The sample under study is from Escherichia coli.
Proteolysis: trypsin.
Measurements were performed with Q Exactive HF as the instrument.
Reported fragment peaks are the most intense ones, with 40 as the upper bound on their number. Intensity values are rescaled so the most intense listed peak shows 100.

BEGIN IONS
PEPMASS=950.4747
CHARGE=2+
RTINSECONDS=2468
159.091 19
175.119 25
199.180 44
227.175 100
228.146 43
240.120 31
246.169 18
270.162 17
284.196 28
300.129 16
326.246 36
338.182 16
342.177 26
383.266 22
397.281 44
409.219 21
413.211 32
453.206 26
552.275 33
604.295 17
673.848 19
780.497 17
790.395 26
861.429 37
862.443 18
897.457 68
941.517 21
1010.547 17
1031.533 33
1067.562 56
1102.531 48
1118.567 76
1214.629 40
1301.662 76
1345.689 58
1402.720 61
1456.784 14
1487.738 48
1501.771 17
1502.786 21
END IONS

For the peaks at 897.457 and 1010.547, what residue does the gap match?
That is a gap of 113.090, so it matches leucine or isoleucine (L/I) (residue mass 113.084).

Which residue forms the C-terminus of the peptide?
That is arginine (R).

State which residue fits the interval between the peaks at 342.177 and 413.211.
Here the gap is 71.034, a match for alanine (A) with its residue mass of 71.037.

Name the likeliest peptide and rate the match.
LNNAWSFGLGFNAVYAR - firm

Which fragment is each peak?
Imm-W = 159.091, y1 = 175.119, y2-H2O = 228.146, internal NNA = 300.129, b3 = 342.177, y3 = 409.219, b4 = 413.211, y8 = 897.457, y9 = 1010.547, y10 = 1067.562, y11 = 1214.629, y12 = 1301.662, y13 = 1487.738
Further peaks fit a co-eluting peptide: ILVAVGNISGIASVDDQVK/2 at m/z 949.53, with b2 = 227.175, b3 = 326.246, b4 = 397.281, y5 = 604.295, b8 = 780.497, y7 = 790.395, y8 = 861.429, y10 = 1031.533, y11 = 1118.567, y13 = 1345.689, y14 = 1402.720